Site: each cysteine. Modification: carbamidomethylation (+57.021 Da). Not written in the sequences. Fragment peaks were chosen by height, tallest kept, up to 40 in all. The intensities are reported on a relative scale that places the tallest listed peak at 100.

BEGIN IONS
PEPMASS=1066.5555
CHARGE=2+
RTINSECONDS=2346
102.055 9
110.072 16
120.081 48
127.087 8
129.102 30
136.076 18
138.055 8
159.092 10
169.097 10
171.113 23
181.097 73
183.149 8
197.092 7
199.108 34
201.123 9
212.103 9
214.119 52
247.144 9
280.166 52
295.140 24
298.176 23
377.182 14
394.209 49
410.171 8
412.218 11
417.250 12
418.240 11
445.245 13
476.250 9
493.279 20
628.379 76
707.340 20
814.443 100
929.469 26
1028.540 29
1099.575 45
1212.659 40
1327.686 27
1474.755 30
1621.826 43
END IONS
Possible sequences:
#1 VNPTVFFDIAVDGEPLGRVS, 99%
Modifications: none; Precursor mass error: +0.7 ppm; Intensity explained: 84%; Bonds covered: 12 of 19; Taxon: Homo sapiens
Assigned peaks: y4 418.240 | y6 +PL 628.379 | y8 +GE 814.443 | y9 +D 929.469 | y10 +V 1028.540 | y11 +A 1099.575 | y12 +I 1212.659 | y13 +D 1327.686 | y14 +F 1474.755 | y15 +F 1621.826 | b2 +VN 214.119 | b4 +PT 412.218 | b2-17 197.092 | b4-18 394.209 | b5-18 493.279 | int. AV 171.113 | int. PT-18 181.097 | int. PT 199.108 | int. TV 201.123 | int. NP 212.103 | int. VF 247.144 | int. PTV-18 280.166 | int. PTV 298.176 | int. FFD 410.171 | int. PTVF 445.245 | int. PTVFFD 707.340 | immonium E 102.055 | immonium F 120.081

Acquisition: The specimen is from Homo sapiens. Experimental condition: strain: EBV-transformed B-lymphoblastoid cell line; material: cells; medium: RPMI with 10% fetal calf serum; extract: HLA-DQ bound peptides, anti-DQ affinity purification and acid elution; method: nano-LC C18, Q Exactive data-dependent acquisition, positive mode. Method used for fragmentation: HCD.